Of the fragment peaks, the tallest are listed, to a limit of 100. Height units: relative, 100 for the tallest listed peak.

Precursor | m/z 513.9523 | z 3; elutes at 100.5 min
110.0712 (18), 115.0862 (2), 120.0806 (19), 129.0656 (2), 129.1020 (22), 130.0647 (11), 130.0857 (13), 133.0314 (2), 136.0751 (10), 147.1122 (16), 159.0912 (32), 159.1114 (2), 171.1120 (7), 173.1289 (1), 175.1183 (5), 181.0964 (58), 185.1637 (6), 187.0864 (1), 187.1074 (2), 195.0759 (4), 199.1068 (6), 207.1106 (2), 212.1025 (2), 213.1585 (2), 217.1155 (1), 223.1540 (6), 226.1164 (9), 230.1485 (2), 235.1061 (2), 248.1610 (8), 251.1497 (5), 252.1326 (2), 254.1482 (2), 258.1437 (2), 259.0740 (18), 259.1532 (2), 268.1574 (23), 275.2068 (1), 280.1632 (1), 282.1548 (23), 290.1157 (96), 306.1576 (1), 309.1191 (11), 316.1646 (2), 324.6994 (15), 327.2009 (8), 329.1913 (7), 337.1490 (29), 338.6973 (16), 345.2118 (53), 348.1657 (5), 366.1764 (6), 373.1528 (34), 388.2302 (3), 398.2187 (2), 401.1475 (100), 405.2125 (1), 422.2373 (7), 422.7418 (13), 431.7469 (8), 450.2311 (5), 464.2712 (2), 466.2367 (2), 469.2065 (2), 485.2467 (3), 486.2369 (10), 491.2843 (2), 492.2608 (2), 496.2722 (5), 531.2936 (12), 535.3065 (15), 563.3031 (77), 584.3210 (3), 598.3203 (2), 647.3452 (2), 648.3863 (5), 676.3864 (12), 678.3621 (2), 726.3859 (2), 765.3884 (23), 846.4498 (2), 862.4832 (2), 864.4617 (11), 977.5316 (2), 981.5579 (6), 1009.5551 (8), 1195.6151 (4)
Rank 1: ATRPHLVSFWPTK (very strong, 99%)
Mods: none | Calculated mass: 1538.8358 Da | Error: -0.5 ppm | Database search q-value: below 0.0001 | Protein: ER-retained PMA1-suppressing protein 1 (EPS1, P40557) | Precursor neutral mass: 1538.835 Da
Fragment annotation: 147.1122 = y1 | 248.1610 = y2 | 345.2118 = y3 | 531.2936 = y4 | 678.3621 = y5 | 765.3884 = y6 | 864.4617 = y7 | 977.5316 = y8 | 329.1913 = b3 | 563.3031 = b5 | 282.1548 = b5^2 | 676.3864 = b6 | 338.6973 = b6^2 | 388.2302 = b7^2 | 862.4832 = b8 | 431.7469 = b8^2 | 1009.5551 = b9 | 598.3203 = b10^2 | 129.1020 = y1-H2O | 130.0857 = y1-NH3 | 230.1485 = y2-H2O | 327.2009 = y3-H2O | 846.4498 = y7-H2O | 726.3859 = y12-NH3^2 | 422.7418 = b8-H2O^2 | 496.2722 = b9-H2O^2 | 535.3065 = a5 | 981.5579 = a9 | 159.1114 = int VS-CO | 171.1120 = int PT-CO | 181.0964 = int PT-H2O | 185.1637 = int LV-CO | 187.1074 = int VS | 199.1068 = int PT | 207.1106 = int SF-CO | 213.1585 = int LV | 223.1540 = int HL-CO | 235.1061 = int SF | 251.1497 = int HL | 110.0712 = Imm-H | 120.0806 = Imm-F | 159.0912 = Imm-W

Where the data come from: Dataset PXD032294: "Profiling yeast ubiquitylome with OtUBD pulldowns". This one is from Saccharomyces cerevisiae. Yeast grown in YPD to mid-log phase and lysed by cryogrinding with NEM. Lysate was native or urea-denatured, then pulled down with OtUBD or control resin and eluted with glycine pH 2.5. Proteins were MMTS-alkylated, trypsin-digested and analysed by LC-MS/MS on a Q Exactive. Conditions of this sample: material: whole cell lysate, affinity pulldown eluate; medium: YPD; time: mid-exponential phase. Protease used: trypsin. Acquisition was done on Q Exactive.